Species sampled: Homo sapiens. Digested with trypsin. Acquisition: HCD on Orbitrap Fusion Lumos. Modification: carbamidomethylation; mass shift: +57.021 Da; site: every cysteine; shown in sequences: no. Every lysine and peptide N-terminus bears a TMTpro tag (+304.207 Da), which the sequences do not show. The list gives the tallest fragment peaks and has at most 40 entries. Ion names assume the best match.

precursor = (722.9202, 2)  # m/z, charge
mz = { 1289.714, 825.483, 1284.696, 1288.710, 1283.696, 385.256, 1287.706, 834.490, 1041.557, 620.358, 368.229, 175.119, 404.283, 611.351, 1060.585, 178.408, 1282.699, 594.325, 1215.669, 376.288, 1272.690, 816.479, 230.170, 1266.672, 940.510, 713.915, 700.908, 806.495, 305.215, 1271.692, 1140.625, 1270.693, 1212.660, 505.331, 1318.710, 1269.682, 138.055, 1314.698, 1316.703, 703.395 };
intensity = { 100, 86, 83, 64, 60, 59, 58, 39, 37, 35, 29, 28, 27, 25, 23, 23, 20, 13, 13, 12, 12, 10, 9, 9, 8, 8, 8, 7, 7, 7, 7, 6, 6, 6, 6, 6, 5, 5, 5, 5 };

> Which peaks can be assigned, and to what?
825.48: y7; 385.26: y3; 834.49: b5; 1041.56: y9; 620.36: b3; 368.23: y3-NH3; 175.12: y1; 404.28: b1; 611.35: y5; 1060.59: b7; 594.33: y5-NH3; 376.29: a1; 816.48: b5-H2O; 940.51: y8; 713.92: precursor-H2O^2; 806.50: a5; 305.22: tag ion; 505.33: b2; 703.40: b4-H2O

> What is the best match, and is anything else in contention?
VTDTIPEPLR
Estimated confidence: 99%

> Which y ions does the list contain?
y1, y3, y5, y7, y8 and y9.